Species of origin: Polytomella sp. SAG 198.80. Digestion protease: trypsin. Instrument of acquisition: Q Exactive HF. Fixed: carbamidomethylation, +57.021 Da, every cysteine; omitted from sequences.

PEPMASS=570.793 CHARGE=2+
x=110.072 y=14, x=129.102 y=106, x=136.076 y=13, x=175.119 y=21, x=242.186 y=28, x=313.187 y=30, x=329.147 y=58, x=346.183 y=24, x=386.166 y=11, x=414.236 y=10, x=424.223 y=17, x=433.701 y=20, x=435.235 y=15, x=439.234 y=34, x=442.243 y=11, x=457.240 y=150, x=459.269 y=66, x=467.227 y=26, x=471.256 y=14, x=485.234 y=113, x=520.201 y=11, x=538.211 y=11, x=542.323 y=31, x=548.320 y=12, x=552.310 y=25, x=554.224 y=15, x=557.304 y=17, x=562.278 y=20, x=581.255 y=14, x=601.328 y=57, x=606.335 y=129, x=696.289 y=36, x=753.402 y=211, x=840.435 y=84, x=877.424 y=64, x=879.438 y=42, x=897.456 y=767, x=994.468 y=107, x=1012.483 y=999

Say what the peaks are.
175.119 → y1
346.183 → y3
459.269 → y4
606.335 → y5
753.402 → y6
840.435 → y7
897.456 → y8
1012.483 → y9
442.243 → y4-NH3
879.438 → y8-H2O
994.468 → y9-H2O
562.278 → p-NH3++

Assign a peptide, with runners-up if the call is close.
KDGSFFINGR
P(correct): 0.99

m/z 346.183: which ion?
m/z 346.183 = y3; the last 3 residues (NGR), charge 1+.

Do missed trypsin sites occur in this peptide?
The count is 1, after K1.

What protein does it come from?
Glyceraldehyde-3-phosphate dehydrogenase (PPAR00522_LOCUS9514, A0A7S0V1G1, Polytomella parva), residues 90 to 99; the same sequence is also encoded elsewhere (other genes: 1).

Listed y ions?
y1, y3, y4, y5, y6, y7, y8 and y9.